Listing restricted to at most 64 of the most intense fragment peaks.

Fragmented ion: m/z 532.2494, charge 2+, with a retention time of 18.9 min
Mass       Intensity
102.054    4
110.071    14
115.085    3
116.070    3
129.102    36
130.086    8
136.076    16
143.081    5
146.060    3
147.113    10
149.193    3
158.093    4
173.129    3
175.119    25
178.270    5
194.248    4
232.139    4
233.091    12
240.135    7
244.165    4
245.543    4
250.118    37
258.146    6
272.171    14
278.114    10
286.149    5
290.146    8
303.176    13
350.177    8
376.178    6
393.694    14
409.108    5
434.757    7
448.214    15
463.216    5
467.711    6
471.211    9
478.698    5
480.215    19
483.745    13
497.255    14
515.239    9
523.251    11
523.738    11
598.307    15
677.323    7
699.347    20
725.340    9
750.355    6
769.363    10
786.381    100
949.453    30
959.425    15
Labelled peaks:
| m/z | ion |
|---|---|
| 175.12 | y1 |
| 303.18 | y3 |
| 497.26 | y4 |
| 598.31 | y5 |
| 699.35 | y6 |
| 350.18 | y6(2+) |
| 786.38 | y7 |
| 393.69 | y7(2+) |
| 949.45 | y8 |
| 278.11 | b2 |
| 158.09 | y1-17 |
| 286.15 | y3-17 |
| 769.36 | y7-17 |
| 250.12 | a2 |
| 523.25 | parent-18(2+) |
| 523.74 | parent-17(2+) |
| 110.07 | Imm-H |
| 136.08 | Imm-Y |
Best match: NYSTTH(cam)GAR
Match confidence: more likely than not
Neutral mass: 1062.484 Da

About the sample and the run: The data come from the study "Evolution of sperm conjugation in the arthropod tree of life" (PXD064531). Experimental condition: organism: Cuerna striata; material: spermatostyles (pooled from several males); extract: SDS-PAGE gel slice, in-gel tryptic digest; fraction: gel slice 3. Proteins were digested with trypsin. Data were collected on Orbitrap Fusion Lumos.